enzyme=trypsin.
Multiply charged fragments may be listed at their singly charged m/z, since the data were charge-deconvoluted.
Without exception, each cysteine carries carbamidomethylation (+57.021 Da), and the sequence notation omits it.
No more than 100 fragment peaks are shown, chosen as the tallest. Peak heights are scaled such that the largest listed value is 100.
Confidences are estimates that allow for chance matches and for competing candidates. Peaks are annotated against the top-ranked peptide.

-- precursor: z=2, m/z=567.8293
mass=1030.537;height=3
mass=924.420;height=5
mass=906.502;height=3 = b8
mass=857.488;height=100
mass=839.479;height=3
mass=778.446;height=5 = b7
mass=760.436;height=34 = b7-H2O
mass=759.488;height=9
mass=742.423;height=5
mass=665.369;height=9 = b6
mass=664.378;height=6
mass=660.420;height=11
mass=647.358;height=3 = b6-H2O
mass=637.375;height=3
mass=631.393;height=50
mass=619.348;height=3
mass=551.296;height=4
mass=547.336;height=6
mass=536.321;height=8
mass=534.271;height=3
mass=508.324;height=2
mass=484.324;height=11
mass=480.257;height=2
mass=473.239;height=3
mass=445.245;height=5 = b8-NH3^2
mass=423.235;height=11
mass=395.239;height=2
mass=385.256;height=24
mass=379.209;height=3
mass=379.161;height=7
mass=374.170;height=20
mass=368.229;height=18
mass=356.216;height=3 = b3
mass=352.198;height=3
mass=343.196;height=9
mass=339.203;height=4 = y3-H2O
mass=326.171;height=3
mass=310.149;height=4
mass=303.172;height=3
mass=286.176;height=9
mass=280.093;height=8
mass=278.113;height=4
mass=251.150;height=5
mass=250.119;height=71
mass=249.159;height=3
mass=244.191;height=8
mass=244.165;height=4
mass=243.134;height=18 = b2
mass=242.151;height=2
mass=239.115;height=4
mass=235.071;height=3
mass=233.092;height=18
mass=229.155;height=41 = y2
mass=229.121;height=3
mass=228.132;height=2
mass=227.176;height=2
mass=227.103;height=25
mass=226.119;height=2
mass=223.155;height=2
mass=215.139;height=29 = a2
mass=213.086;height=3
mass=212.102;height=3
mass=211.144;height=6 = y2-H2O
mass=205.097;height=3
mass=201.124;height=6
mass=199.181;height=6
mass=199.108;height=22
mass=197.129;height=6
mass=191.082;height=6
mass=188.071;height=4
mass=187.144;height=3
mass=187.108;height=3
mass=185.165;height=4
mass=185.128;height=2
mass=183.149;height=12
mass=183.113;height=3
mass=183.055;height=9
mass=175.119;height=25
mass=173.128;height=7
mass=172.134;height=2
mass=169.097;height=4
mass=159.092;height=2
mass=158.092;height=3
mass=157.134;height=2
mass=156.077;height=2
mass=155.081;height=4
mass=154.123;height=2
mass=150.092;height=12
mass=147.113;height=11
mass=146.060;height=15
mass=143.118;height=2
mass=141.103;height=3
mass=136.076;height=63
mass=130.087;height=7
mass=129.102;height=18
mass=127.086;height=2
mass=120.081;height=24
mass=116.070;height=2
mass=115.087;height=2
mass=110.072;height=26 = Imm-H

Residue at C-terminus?
L/I (leucine or isoleucine).

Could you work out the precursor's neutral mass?
1133.644 Da, found by subtracting 1.00728 from the m/z and multiplying the difference by 2.

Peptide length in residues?
Residue count: 10.

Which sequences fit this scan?
LELATHIQPI
Probability: 0.95
Close rivals: nothing close

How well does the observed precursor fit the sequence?
A theoretical m/z of 567.8295 puts the error at -0.4 ppm.

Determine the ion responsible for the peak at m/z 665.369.
Identity of m/z 665.369: b6 - the first 6 residues (LELATH), charge 1+.